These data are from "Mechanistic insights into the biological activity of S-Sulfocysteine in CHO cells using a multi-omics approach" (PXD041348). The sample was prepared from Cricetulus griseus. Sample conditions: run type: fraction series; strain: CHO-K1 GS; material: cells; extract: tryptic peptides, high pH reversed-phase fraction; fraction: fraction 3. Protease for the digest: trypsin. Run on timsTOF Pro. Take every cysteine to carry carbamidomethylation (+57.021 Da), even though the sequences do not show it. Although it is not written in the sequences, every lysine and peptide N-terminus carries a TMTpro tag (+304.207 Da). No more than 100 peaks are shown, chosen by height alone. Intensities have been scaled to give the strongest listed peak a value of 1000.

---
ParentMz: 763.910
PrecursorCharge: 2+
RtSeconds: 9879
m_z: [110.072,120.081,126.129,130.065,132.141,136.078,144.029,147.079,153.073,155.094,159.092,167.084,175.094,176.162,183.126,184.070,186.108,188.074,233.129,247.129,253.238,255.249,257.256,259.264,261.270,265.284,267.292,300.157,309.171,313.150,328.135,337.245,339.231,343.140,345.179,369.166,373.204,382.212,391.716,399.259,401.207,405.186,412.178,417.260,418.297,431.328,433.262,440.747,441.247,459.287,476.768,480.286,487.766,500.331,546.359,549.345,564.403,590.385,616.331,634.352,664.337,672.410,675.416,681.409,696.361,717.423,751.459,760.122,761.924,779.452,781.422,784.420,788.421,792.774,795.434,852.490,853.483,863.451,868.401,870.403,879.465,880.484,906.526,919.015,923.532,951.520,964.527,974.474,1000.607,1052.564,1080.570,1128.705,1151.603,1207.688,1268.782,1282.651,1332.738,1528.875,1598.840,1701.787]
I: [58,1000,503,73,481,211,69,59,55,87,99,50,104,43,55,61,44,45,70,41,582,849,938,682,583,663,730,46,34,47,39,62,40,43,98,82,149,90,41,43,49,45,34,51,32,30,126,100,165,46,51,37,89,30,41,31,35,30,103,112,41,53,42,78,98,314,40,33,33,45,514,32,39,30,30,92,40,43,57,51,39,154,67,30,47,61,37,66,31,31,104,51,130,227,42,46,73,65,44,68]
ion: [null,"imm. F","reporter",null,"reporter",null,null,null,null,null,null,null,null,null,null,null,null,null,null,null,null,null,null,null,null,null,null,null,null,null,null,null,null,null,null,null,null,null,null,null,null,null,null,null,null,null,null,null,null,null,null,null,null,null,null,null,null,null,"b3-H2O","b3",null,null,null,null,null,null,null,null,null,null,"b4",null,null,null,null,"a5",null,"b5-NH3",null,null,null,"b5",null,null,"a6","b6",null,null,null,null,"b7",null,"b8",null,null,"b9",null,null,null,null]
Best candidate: QNSFVAEAMLL
Confidence: 55%
Neutral mass: 1525.805 Da